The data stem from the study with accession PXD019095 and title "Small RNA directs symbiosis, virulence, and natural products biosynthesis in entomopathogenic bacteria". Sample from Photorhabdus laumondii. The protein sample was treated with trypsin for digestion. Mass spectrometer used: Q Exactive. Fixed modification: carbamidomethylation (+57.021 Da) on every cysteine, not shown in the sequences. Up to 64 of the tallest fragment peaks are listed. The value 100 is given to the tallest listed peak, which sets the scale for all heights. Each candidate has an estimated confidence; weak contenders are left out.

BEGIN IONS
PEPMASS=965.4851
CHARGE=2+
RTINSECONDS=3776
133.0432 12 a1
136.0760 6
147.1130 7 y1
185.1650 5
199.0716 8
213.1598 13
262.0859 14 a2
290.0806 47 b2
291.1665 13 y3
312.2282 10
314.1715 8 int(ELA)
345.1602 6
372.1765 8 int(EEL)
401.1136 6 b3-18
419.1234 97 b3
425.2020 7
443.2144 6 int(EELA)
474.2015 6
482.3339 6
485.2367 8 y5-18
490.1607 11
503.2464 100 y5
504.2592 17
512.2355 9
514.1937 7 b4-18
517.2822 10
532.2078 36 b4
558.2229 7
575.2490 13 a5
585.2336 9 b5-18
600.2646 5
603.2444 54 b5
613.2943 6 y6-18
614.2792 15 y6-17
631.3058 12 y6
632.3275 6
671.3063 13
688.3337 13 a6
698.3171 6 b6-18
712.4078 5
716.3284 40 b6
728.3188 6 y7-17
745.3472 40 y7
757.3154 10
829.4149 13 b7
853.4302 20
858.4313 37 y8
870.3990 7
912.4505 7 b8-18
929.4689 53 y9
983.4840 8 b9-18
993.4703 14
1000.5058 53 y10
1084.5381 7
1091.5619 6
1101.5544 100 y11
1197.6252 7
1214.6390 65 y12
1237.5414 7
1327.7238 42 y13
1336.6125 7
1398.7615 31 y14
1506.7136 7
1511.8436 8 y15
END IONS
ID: CEELALLTAALNQPDGSK, 0.99
Chemical formula: C81H136N22O30S; Protein match: 5-methyltetrahydropteroyltriglutamate--homocysteine methyltransferase (metE, Q7MZ74); Location: 353-370; Measured neutral mass: 1928.956 Da
Further peaks fit a co-eluting peptide: IVVIGLVEDPDTYPMAAK (2+), giving 213.1598 -> b2, 312.2282 -> b3, 482.3339 -> b5, 517.2822 -> y5, 993.4703 -> y9, 1237.5414 -> y11, 1336.6125 -> y12, 1506.7136 -> y14